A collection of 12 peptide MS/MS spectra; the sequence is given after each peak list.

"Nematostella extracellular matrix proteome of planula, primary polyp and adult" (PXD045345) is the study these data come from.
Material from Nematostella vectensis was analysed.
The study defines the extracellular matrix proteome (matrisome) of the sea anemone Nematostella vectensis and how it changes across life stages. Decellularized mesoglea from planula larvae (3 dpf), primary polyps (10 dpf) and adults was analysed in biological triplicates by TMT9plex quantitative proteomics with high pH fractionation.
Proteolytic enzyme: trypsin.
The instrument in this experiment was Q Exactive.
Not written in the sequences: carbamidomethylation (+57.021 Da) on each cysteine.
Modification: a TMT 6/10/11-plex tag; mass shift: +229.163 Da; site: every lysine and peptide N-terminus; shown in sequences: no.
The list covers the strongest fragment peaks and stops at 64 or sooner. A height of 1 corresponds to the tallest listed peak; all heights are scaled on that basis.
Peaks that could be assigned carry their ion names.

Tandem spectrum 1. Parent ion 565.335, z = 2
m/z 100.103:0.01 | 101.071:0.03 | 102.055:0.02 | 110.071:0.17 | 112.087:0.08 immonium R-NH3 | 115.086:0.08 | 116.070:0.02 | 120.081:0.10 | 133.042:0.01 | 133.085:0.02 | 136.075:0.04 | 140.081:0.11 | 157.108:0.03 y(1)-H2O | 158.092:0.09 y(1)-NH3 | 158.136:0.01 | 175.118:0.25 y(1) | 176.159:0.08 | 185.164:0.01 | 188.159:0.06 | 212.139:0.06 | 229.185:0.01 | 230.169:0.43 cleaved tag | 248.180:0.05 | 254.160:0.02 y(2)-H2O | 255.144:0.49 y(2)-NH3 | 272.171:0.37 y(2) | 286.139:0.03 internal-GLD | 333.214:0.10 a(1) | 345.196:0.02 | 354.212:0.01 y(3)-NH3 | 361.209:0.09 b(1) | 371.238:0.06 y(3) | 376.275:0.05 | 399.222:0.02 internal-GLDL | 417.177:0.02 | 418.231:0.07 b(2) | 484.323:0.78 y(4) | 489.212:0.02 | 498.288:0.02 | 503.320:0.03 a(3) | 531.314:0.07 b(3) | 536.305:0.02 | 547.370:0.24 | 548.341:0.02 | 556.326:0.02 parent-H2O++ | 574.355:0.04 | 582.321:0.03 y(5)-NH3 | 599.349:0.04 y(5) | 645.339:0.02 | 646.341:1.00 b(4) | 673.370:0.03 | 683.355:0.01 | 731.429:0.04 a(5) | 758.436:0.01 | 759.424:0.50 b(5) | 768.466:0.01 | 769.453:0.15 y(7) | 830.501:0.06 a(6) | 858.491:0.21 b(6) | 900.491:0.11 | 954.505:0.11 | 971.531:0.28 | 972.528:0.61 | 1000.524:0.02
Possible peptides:
1. MGLDLVPR (99%)
Modified residues: only the fixed ones
Matched intensity: 67%
Order taken from the database: none

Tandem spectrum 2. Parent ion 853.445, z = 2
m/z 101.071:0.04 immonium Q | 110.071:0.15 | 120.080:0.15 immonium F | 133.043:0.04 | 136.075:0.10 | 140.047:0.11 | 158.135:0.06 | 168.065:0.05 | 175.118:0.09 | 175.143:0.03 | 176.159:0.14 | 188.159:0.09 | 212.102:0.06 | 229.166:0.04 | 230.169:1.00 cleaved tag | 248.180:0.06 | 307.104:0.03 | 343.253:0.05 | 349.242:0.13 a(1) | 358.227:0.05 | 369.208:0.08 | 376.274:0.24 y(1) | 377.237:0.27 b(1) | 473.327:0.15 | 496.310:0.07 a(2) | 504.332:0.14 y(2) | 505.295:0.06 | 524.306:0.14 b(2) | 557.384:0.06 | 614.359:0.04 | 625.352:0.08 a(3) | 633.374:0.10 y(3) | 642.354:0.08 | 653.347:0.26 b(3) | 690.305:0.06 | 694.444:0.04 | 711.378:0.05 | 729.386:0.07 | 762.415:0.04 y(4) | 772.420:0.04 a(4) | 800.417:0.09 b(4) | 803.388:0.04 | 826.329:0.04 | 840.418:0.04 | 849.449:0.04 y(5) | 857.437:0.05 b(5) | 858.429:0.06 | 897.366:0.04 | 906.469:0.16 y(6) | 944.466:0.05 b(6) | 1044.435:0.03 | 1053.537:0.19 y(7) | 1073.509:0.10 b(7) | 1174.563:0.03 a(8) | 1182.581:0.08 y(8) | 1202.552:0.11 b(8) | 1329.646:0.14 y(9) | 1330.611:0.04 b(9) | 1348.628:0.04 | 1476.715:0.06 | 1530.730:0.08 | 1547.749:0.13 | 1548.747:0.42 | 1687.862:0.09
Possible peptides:
1. FFEFGSEEQK (99%)
Modified residues: only the fixed ones
Matched intensity: 57%
Order taken from the database: none

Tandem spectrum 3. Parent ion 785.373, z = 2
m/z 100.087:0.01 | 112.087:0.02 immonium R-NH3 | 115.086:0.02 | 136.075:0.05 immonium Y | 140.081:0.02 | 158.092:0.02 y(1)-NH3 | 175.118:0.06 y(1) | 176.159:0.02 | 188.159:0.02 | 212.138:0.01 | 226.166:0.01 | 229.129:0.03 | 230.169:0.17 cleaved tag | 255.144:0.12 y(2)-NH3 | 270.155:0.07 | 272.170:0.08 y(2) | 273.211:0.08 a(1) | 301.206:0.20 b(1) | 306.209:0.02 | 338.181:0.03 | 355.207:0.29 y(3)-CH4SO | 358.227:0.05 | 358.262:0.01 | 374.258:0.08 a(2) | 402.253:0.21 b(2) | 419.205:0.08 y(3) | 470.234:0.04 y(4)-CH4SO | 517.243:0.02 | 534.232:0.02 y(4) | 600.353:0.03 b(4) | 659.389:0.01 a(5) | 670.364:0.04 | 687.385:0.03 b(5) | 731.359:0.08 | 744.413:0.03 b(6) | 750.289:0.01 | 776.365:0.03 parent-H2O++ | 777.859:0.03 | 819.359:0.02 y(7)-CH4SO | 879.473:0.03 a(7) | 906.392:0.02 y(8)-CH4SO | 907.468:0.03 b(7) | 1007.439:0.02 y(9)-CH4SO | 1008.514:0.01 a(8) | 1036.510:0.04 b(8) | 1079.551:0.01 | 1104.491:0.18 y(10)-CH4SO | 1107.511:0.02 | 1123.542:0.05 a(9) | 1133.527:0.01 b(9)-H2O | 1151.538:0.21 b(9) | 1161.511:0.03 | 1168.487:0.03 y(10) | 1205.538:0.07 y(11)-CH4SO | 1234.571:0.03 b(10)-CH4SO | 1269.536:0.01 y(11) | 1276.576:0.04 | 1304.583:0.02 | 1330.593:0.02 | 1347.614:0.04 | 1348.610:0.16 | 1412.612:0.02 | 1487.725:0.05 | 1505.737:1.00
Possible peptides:
1. ATPTSGYEDM[Oxidation]PR (99%)
Modified residues: oxidation on M10
Matched intensity: 56%
Order taken from the database: P3-T4

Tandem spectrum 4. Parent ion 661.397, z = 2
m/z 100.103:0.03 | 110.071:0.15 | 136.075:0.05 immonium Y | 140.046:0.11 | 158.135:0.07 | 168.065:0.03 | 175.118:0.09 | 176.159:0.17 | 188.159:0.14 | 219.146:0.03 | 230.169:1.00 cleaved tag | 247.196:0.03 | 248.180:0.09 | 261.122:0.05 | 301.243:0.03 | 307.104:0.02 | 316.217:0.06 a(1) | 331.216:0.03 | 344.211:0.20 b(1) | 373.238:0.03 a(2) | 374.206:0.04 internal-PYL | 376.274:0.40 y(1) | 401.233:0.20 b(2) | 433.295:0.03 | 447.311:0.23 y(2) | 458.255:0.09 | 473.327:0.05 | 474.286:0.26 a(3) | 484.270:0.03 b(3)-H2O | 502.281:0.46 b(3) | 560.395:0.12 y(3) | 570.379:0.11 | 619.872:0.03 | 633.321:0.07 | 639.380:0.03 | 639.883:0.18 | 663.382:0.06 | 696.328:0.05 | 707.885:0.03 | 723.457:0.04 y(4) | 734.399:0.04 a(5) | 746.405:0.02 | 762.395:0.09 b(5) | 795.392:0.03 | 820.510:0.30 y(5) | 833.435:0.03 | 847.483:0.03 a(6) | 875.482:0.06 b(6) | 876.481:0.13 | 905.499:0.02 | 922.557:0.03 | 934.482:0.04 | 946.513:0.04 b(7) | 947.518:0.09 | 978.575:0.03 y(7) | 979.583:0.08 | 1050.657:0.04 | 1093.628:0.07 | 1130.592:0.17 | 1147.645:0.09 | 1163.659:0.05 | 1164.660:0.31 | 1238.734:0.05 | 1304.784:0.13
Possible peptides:
1. NGTPYLAK (99%)
Modified residues: only the fixed ones
Matched intensity: 54%
Order taken from the database: none

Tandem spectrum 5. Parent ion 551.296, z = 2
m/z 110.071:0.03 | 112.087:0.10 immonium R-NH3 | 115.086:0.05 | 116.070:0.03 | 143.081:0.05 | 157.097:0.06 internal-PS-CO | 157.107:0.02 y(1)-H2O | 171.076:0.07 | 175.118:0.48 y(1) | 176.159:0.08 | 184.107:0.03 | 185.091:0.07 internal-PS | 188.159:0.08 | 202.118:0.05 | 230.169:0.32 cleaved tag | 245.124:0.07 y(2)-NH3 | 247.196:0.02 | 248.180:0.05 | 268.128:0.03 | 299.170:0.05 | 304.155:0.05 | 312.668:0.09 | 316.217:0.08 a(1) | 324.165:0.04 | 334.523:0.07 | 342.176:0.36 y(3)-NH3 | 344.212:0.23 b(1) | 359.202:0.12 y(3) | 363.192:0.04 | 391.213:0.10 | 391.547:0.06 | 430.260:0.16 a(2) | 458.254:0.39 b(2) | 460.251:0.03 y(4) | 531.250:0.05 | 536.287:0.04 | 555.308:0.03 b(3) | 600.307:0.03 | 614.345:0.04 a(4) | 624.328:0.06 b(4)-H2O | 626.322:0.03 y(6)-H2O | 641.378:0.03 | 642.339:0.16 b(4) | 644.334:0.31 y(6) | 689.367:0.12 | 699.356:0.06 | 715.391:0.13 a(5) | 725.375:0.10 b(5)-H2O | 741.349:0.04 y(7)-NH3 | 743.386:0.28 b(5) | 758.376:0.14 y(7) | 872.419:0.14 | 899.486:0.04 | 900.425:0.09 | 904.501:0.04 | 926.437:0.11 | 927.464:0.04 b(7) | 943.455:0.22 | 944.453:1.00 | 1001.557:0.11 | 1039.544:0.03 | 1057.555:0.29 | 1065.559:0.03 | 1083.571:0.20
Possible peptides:
1. NNPSTPSR (99%)
Modified residues: only the fixed ones
Matched intensity: 51%
Order taken from the database: P6-S7

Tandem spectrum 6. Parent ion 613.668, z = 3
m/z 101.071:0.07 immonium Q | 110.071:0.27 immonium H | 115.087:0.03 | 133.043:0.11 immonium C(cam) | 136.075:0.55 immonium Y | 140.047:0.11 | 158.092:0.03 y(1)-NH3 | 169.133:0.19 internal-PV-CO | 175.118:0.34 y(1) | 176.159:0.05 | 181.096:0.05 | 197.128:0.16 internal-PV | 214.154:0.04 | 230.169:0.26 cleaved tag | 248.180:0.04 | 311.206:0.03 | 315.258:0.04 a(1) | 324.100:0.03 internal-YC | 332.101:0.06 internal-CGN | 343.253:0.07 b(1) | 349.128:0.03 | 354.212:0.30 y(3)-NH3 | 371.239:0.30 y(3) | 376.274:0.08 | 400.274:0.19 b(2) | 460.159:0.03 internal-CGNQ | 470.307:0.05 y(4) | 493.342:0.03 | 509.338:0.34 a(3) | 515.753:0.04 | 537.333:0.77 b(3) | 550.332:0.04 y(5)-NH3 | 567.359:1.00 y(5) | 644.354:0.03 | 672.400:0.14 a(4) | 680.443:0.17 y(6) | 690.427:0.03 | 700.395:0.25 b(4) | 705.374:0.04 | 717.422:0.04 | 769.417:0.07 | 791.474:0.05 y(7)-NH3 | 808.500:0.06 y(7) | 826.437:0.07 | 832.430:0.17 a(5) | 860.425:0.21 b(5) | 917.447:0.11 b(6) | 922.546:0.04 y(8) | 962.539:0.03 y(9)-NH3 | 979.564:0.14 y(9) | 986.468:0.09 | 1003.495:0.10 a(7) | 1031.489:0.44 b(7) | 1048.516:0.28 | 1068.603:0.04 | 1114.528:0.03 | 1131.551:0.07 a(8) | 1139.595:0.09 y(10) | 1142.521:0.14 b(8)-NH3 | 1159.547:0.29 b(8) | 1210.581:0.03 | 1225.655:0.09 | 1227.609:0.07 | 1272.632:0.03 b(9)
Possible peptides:
1. LGHYCGNQLPVPVR (99%)
Modified residues: only the fixed ones
Matched intensity: 84%
Order taken from the database: P12-V13

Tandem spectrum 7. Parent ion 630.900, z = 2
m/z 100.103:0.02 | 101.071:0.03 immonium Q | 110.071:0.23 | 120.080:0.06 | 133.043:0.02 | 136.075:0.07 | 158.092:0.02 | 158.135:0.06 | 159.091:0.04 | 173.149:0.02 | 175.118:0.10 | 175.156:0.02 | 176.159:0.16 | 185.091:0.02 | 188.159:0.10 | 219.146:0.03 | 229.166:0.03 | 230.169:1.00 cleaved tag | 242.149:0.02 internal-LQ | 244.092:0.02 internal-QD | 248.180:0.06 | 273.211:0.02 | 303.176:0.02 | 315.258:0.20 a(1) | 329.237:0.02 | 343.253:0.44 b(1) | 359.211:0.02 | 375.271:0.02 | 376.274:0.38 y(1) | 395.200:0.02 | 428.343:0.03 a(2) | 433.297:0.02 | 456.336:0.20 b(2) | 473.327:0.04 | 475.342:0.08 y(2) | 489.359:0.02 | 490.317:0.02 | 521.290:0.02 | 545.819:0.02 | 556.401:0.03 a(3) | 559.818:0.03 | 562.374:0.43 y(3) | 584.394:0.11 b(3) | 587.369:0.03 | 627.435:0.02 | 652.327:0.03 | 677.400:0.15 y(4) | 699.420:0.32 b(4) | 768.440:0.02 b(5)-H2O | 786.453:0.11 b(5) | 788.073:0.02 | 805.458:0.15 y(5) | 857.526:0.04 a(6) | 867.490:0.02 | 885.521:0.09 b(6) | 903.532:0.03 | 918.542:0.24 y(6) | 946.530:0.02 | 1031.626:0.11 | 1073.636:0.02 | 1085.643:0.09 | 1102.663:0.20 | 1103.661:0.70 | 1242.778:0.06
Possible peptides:
1. LLQDSVK (99%)
Modified residues: only the fixed ones
Matched intensity: 60%
Order taken from the database: none

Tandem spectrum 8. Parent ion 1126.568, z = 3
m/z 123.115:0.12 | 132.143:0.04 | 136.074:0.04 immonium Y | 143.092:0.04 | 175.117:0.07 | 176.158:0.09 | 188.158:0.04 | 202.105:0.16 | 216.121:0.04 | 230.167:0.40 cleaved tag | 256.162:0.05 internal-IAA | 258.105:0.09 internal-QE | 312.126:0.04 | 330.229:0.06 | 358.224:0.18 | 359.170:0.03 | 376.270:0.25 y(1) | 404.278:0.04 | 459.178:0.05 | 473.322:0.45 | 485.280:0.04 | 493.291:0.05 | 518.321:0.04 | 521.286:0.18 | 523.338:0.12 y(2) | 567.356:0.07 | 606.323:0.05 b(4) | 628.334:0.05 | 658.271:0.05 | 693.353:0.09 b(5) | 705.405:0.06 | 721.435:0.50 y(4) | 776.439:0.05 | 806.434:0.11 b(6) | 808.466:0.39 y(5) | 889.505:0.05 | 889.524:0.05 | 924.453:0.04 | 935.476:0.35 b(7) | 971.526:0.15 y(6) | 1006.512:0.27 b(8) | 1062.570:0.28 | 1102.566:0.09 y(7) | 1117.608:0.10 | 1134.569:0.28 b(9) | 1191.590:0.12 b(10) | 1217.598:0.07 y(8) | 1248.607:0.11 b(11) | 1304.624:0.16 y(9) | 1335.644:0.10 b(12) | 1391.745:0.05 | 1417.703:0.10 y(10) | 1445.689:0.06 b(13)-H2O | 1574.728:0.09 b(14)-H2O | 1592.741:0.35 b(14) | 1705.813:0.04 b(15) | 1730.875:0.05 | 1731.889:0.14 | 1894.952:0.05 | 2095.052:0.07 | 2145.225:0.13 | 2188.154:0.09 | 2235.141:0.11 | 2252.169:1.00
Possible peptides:
1. TSSTSLEAQGGSQEIAAILSDMYSPTFK (99%)
Modified residues: only the fixed ones
Matched intensity: 51%
Order taken from the database: T1-T4, Q13-E14, A16-I18, P25-T26

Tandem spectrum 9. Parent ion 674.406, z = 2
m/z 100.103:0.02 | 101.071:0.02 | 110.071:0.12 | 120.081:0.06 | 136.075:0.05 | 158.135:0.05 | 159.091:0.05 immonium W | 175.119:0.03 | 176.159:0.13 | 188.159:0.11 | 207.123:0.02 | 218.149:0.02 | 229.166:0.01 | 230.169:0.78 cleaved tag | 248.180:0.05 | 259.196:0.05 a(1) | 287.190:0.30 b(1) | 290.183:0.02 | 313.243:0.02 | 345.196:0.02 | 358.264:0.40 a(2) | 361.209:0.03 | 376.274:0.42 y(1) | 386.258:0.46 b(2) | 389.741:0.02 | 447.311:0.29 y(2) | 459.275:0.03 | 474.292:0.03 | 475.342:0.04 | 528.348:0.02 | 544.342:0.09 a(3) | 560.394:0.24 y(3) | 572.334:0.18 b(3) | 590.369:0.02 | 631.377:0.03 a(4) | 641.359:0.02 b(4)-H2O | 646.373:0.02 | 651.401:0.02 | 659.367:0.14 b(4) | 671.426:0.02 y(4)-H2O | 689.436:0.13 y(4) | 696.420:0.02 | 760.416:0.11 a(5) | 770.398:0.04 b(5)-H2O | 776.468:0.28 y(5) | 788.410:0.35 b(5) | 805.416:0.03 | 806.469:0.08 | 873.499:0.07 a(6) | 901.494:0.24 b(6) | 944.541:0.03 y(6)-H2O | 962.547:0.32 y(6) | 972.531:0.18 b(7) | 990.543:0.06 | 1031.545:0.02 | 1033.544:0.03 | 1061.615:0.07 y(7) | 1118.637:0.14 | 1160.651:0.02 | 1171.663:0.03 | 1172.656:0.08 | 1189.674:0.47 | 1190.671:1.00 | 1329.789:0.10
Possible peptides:
1. GVWSELAK (99%)
Modified residues: only the fixed ones
Matched intensity: 63%
Order taken from the database: none

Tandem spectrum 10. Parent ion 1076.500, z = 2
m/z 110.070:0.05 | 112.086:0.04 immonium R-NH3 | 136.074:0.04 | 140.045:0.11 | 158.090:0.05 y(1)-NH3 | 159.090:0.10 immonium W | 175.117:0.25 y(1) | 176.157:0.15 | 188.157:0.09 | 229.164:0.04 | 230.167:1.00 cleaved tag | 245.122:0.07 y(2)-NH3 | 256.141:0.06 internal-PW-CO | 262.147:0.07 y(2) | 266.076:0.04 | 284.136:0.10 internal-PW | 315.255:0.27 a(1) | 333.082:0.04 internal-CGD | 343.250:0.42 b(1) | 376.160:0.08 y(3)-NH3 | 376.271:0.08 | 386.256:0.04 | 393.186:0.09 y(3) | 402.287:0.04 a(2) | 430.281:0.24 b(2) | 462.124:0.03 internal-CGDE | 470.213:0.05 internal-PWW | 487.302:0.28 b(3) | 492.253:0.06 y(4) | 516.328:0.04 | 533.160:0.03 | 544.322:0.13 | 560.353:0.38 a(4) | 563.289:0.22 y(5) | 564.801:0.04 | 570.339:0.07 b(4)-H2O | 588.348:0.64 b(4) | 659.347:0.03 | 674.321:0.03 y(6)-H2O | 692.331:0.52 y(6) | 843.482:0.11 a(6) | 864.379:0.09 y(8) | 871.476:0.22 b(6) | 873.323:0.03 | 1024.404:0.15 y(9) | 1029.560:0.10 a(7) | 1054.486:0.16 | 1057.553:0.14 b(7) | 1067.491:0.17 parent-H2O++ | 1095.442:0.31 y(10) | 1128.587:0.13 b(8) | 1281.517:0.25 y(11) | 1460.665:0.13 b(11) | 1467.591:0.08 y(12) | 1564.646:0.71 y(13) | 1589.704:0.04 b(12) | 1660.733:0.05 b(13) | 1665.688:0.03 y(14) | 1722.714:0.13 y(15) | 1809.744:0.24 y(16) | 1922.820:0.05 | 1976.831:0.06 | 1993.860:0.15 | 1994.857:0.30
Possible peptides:
1. LSGTPWWACGDEAVMSR (90%)
Modified residues: only the fixed ones
Matched intensity: 83%
Order taken from the database: G10-D11

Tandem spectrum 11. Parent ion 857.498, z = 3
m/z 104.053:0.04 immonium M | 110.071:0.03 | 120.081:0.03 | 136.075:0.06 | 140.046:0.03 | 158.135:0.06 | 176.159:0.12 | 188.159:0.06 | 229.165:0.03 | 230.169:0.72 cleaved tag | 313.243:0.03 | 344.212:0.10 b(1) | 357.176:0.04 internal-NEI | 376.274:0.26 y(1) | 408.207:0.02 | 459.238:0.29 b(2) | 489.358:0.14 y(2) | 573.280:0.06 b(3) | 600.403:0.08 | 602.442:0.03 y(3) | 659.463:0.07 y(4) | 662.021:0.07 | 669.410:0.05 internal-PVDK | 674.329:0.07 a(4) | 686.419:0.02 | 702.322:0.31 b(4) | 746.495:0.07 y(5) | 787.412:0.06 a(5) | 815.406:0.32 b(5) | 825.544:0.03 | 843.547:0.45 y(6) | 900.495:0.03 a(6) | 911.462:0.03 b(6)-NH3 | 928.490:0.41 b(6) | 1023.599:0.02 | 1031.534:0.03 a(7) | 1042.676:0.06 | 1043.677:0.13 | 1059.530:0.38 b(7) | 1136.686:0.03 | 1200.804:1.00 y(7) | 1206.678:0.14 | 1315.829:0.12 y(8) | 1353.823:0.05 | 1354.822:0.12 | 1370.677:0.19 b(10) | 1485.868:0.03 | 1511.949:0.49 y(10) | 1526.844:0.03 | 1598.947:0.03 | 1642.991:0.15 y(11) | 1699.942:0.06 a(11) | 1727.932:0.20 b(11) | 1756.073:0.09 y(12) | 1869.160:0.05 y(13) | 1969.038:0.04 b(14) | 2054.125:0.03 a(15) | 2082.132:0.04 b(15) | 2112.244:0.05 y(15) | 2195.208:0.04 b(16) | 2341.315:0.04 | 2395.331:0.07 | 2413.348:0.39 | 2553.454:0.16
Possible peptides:
1. NDNEILMPVDKPSGIIK (99%)
Modified residues: only the fixed ones
Matched intensity: 77%
Order taken from the database: P8-V9

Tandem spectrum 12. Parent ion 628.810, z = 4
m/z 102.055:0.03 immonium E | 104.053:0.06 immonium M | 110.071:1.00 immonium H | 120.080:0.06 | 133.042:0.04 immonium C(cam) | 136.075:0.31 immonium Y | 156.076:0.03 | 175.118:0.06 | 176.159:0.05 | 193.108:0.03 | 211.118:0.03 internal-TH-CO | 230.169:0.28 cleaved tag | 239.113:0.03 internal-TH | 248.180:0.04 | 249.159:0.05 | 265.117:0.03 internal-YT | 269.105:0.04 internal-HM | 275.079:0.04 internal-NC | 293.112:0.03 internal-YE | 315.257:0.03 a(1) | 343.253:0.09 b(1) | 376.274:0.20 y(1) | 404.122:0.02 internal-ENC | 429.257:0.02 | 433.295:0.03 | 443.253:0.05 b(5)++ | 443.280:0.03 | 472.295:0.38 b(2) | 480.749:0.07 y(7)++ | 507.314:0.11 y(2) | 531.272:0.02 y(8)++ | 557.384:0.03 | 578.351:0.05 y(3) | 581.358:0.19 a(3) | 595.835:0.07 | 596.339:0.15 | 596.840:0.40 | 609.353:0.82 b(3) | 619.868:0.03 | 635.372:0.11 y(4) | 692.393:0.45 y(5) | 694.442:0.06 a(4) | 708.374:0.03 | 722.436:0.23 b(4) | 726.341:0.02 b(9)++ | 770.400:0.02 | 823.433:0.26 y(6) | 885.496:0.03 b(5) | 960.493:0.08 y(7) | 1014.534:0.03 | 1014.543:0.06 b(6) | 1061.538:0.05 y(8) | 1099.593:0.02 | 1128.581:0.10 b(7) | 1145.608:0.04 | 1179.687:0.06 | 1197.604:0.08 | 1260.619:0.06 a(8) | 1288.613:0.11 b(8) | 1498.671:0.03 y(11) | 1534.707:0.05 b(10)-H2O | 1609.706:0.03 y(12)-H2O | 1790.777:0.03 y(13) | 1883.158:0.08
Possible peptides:
1. IEHLYENCYTHMGGAMK (99%)
Modified residues: only the fixed ones
Matched intensity: 80%
Order taken from the database: none